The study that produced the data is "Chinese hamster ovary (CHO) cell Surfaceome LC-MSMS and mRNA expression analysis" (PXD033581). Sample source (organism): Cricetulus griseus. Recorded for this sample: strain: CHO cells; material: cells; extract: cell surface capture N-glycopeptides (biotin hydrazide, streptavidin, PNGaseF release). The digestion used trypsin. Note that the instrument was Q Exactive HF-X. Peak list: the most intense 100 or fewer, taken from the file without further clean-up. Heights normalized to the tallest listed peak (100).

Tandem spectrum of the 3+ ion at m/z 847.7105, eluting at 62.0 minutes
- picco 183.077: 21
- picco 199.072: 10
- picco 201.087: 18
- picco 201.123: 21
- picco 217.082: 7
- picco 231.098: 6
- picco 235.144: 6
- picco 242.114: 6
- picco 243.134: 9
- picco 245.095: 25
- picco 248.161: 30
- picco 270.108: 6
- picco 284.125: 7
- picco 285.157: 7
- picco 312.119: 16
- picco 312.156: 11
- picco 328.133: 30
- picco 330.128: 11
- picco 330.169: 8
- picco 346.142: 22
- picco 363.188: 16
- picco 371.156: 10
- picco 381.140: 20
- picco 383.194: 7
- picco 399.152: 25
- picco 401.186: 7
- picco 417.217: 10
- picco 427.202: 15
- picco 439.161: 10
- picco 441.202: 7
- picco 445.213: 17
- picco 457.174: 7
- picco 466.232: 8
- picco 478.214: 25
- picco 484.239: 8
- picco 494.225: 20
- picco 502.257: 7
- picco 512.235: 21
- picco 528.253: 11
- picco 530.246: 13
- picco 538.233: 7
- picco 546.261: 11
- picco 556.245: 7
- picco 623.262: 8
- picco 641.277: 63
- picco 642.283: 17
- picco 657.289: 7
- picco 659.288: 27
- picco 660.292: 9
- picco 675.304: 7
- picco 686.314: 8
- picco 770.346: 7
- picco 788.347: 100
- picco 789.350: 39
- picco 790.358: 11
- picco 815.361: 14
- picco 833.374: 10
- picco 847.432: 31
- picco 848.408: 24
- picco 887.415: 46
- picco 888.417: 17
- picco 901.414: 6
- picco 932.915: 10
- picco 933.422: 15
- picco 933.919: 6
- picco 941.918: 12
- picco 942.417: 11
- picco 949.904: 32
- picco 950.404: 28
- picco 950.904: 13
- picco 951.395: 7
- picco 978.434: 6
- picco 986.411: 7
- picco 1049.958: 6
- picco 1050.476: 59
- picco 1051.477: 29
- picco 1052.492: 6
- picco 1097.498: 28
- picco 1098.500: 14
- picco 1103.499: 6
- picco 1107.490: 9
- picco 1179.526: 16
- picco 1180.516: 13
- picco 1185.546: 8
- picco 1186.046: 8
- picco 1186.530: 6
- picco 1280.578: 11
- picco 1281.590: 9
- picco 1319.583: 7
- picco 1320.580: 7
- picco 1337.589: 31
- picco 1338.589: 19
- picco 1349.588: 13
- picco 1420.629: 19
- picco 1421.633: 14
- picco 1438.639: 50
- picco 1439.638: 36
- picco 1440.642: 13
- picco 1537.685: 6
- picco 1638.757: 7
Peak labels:
248.161,y2 +TK
363.188,y3 +D
478.214,y4 +N[Deamidated]
641.277,y5 +Y
788.347,y6 +F
887.415,y7 +V
1050.476,y8 +Y
1179.526,y9 +E
1280.578,y10 +T
1337.589,y11 +G
1438.639,y12 +T
1638.757,y14 +TV
941.918,y16^2+ +PM[Oxidation]
201.087,b2 +EA
330.128,b3 +E
530.246,b5 +SL
659.288,b6 +E
1103.499,b10
231.098,y4-NH3^2+
623.262,y5-H2O
1319.583,y11-H2O
1420.629,y12-H2O
932.915,y16-H2O^2+
1097.498,y19-H2O^2+
183.077,b2-H2O
312.119,b3-H2O
399.152,b4-H2O
512.235,b5-H2O
986.411,b9-H2O
1186.530,b11-H2O
199.072,int. ES-H2O
201.123,int. SL
217.082,int. ES
243.134,int. LE
245.095,int. PM[Oxidation]
312.156,int. ESL-H2O
328.133,int. PM[Oxidation]T-H2O
330.169,int. ESL
346.142,int. PM[Oxidation]T
445.213,int. PM[Oxidation]TV
546.261,int. PM[Oxidation]TVT
642.283,y5 isotope
660.292,b6 isotope
789.350,y6 isotope
790.358,y6 2nd isotope
888.417,y7 isotope
933.422,y16-H2O^2+ isotope
933.919,y16-H2O^2+ 2nd isotope
942.417,y16^2+ isotope
1051.477,y8 isotope
1281.590,y10 isotope
1320.580,y11-H2O isotope
1338.589,y11 isotope
1421.633,y12-H2O isotope
1439.638,y12 isotope
1440.642,y12 2nd isotope
Best hit: EAESLEPM[Oxidation]TVTGTEYVFYN[Deamidated]DTK
ID confidence: very high, 99%
Modified residues: oxidation on M8 and deamidation on N19; Formula: C111H165N23O43S; Calculated monoisotopic mass: 2540.1152 Da; Mass error: -2.2 ppm; Matched intensity: 70%; Bond coverage: 16 of 21; Neutral mass: 2540.110 Da; Order not fixed by the main ion series: E1-A2, S4-L5, P7-M8, T9-V10, T21-K22